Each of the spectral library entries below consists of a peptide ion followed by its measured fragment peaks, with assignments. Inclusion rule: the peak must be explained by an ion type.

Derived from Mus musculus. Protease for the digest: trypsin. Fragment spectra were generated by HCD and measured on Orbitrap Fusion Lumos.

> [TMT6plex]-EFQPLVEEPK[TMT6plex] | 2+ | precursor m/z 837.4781
1201.630:9[b8]  1173.628:3[a8]  1151.648:2[y8-NH3]  1072.587:15[b7]  1044.589:3[a7]  1040.618:22[y7]  1022.606:2[y7-H2O]  943.545:13[b6]
926.517:2[b6-NH3]  915.549:5[a6]  844.475:21[b5]  830.481:10[y5]  828.967:3[p-NH3(2+)]  828.471:2[p-H2O(2+)]  827.447:3[b5-NH3]  816.481:12[a5]
731.410:13[y4]  713.403:6[y4-H2O]  634.339:73[b3]  606.344:33[a3]  602.371:14[y3]  584.360:10[y3-H2O]  568.296:3[PLVEE internal]  506.281:46[b2]
478.286:24[a2]  473.328:100[y2]  439.254:5[PLVE internal]  376.275:22[y1]  359.212:64[b1]  331.218:29[a1]  310.212:5[PLV internal]  276.134:4[FQ internal]
230.170:73[whole tag]  211.144:10[PL internal]  183.149:7[PL-CO internal]
Confidence: 99%

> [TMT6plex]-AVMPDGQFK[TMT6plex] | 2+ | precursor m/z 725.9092
1150.610:13[y8]  1075.545:5[b8]  1051.543:30[y7]  928.476:12[b7]  920.502:84[y6]  903.476:5[y6-NH3]  900.478:6[a7]  823.451:14[y5]
800.417:4[b6]  743.395:27[b5]  708.423:64[y4]  691.398:4[y4-NH3]  651.402:7[y3]  634.376:3[y3-NH3]  531.316:58[b3]  523.344:35[y2]
503.321:15[a3]  460.756:3[y6(2+)]  400.275:98[b2]  398.167:9[PDGQ internal]  376.275:35[y1]  372.280:32[a2]  301.207:82[b1]  273.212:32[a1]
270.108:4[PDG internal]  230.170:100[whole tag]  213.087:3[PD internal]
Confidence: 99%